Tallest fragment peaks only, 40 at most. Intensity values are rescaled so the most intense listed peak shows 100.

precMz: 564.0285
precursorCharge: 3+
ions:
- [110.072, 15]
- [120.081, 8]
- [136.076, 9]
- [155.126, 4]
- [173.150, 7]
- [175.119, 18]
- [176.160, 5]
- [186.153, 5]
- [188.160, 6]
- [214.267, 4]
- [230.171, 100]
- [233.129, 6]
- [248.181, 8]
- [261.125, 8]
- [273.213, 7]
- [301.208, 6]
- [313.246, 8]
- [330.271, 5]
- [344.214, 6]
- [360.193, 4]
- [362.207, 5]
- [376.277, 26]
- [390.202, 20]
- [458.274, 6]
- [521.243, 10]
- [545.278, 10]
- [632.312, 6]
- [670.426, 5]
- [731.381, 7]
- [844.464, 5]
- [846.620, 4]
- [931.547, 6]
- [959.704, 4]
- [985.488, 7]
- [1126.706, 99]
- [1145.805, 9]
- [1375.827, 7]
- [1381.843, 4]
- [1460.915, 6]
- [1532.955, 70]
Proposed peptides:
  [TMT6plex]-AEDSVLLK[TMT6plex]K[TMT6plex] [high]
PTMs: a TMT 6/10/11-plex tag on the N-terminus, a TMT 6/10/11-plex tag on K8 and a TMT 6/10/11-plex tag on K9
Molecular formula: C68[13C]12H139N14[15N]3O21
Precursor mass error: -0.5 ppm
Cleavages seen: 6 of 8
Source protein: Protein Hook homolog 3 (HOOK3, Q86VS8)
Residues: 538-546
Species: Homo sapiens
Observed mass: 1689.064 Da
Residues whose order the peaks leave open: E2-D3, L7-K8
Fragment assignments: {"tag ion": 230.17, "a1": 273.21, "b1": 301.21, "y1": 376.28, "b3": 545.28, "b4": 632.31, "b5": 731.38, "b6": 844.46, "y3": 846.62, "y4": 959.70, "y6": 1145.81}

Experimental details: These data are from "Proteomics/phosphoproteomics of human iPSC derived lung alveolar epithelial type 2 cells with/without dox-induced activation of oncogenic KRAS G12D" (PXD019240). Material from Homo sapiens was analysed. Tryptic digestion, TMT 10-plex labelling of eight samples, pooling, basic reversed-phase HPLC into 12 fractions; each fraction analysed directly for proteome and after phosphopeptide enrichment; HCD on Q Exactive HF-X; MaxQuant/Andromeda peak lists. Conditions of this sample: strain: iPSC line with NKX2-1 GFP and SFTPC tdTomato reporters; material: iPSC-derived alveolar epithelial type 2 cells; genotype: doxycycline-inducible KRAS G12D in AAVS1; extract: whole proteome; tmt mix: doxycycline vs vehicle. Protease for the digest: trypsin. Instrument = Q Exactive HF-X. Where isotope peaks gave a fragment's charge, it was converted to its singly charged m/z.